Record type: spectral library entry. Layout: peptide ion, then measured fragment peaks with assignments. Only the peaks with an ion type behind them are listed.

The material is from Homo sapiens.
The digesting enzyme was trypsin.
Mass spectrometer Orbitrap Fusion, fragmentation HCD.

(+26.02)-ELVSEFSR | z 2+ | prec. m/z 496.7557
120.0805: 118 Imm-F
128.0705: 285 a1
158.0923: 149 y1-NH3
175.1188: 526 y1
217.0818: 228 int(SE)
241.1543: 9424 a2
245.1240: 317 y2-NH3
251.1388: 238 b2-H2O
262.1512: 227 y2
269.1492: 4050 b2
298.1391: 194 int(VSE-H2O)
316.1494: 130 int(VSE)
364.1498: 132 int(SEF)
368.2168: 196 b3
392.1919: 480 y3-NH3
409.2189: 1192 y3
437.2393: 100 b4-H2O
538.2611: 786 y4
607.2835: 334 y5-H2O
608.2641: 168 y5-NH3
625.2932: 8833 y5
706.3514: 578 y6-H2O
707.3390: 237 y6-NH3
724.3616: 10000 y6
837.4446: 199 y7
Conf.: 90%

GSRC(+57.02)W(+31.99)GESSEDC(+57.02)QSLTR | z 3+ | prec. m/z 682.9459
133.0425: 1252 Imm-C(cam)
158.0921: 311 y1-NH3
175.1189: 1708 y1
187.0703: 320 int(GE)
189.0864: 454 int(ES-CO)
199.0704: 906 int(ES-H2O)
217.0814: 564 int(ES)
276.0631: 565 int(DC(+57.02))
276.1659: 2400 y2
289.0964: 456 int(C(+57.02)Q)
301.1614: 404 b3
374.1764: 393 y6-NH3++
389.2502: 1803 y3
433.1633: 368 b7++
433.1980: 327 a4
461.1909: 316 b4
467.6771: 334 b8-H2O++
476.2819: 6865 y4
476.6814: 539 b8++
511.1935: 302 b9-H2O++
587.3152: 1094 y5-NH3
604.3406: 4036 y5
642.2305: 480 b11++
679.2597: 1384 b5
736.2845: 1469 b6
764.3710: 5537 y6
837.3275: 1461 a7
861.3869: 406 y7-H2O
862.3738: 997 y7-NH3
865.3235: 5259 b7
879.3980: 10000 y7
924.3619: 900 a8
934.3441: 1207 b8-H2O
952.3550: 2327 b8
990.4278: 2070 y8-H2O
1008.4401: 4365 y8
1021.3768: 1119 b9-H2O
1039.3877: 1892 b9
1077.4683: 394 y9-H2O
1095.4681: 2544 y9
1140.4352: 489 a10
1164.4923: 396 y10-H2O
1168.4302: 1345 b10
1182.5034: 2240 y10
1283.4579: 2046 b11
Conf.: 90%